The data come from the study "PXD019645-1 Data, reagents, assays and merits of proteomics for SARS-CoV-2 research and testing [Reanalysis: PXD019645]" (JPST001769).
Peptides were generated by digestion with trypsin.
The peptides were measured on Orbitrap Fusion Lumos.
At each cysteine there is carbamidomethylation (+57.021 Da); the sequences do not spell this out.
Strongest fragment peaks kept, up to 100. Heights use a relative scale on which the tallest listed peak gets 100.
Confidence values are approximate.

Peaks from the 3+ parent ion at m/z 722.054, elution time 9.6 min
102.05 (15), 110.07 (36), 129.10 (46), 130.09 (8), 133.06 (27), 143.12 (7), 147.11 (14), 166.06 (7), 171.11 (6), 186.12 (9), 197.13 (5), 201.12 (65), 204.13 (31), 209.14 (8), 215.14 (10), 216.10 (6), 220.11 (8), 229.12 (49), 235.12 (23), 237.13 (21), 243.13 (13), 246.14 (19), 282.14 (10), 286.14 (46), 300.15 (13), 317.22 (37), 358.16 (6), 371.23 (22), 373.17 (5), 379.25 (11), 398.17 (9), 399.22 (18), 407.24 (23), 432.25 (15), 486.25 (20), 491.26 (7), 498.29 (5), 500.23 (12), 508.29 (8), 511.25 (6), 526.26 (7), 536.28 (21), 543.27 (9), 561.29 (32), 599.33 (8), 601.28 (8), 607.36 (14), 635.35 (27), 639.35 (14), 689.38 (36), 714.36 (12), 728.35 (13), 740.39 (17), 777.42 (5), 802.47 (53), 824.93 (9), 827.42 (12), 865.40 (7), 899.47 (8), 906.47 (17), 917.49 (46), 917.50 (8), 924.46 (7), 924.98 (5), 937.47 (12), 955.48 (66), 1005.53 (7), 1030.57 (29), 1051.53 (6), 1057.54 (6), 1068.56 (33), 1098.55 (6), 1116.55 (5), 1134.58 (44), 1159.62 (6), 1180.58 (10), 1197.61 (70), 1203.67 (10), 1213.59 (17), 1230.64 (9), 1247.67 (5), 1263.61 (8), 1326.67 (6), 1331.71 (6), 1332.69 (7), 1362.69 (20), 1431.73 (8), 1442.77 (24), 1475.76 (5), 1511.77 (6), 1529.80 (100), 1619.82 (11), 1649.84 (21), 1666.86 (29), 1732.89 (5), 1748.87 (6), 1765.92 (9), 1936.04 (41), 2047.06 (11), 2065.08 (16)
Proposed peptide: VEGIVHPTTAEIDLKEDIGK, 99%
Theoretical neutral mass: 2163.1423 Da
Share of listed intensity explained: 64%
Cleavages seen: 17 of 19
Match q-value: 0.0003
Annotation:
102.05	immonium E
110.07	immonium H
129.10	y1-H2O
130.09	y1-NH3
143.12	internal GI-CO
147.11	y1
171.11	internal GI
186.12	y2-H2O
201.12	a2
204.13	y2
209.14	internal VH-CO
215.14	internal EI-CO
229.12	b2
235.12	internal HP
237.13	internal VH
243.13	internal EI
282.14	internal EGI-H2O
286.14	b3
300.15	internal EGI
317.22	y3
358.16	internal EID
373.17	internal KED
399.22	b4
407.24	internal GIVH
432.25	y4
486.25	internal DLKE
498.29	b5
500.23	internal PTTAE
543.27	y5-H2O
561.29	y5
607.36	a6
635.35	b6
689.38	y6
802.47	y7
824.93	y15-H2O++
917.49	y8
1005.53	b10
1030.57	y9
1134.58	b11
1159.62	y10
1247.67	b12
1331.71	y12
1362.69	b13
1529.80	y14
1649.84	y15-NH3
1666.86	y15
1765.92	y16
1936.04	y18
2047.06	y19-H2O
2065.08	y19